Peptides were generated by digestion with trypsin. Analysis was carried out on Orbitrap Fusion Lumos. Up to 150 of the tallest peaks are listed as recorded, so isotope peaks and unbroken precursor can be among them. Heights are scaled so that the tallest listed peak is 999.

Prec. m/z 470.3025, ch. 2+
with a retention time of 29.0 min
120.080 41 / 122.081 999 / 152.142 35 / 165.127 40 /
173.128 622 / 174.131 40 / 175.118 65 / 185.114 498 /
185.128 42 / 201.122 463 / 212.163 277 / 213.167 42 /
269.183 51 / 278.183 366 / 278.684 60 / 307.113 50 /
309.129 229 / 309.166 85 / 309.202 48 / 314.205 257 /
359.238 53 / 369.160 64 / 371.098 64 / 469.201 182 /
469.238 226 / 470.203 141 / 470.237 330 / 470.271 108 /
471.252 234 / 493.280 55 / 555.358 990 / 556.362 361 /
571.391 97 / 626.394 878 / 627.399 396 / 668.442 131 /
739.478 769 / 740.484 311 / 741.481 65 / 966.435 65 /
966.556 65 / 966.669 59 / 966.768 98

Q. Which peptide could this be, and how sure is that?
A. SLIAPVLAR
Match confidence: 0.98

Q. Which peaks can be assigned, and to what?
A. y5 = 555.36; y6 = 626.39; y7 = 739.48; a2 = 173.13; b2 = 201.12; y6 M+1 = 627.40; y5 2+ = 278.18; y5 M+1 = 556.36; y7 M+1 = 740.48; b3 = 314.21; y7 M+2 = 741.48; y1 = 175.12; y5 2+ M+1 = 278.68; y3 = 359.24; int(IA) = 185.13; a2 M+1 = 174.13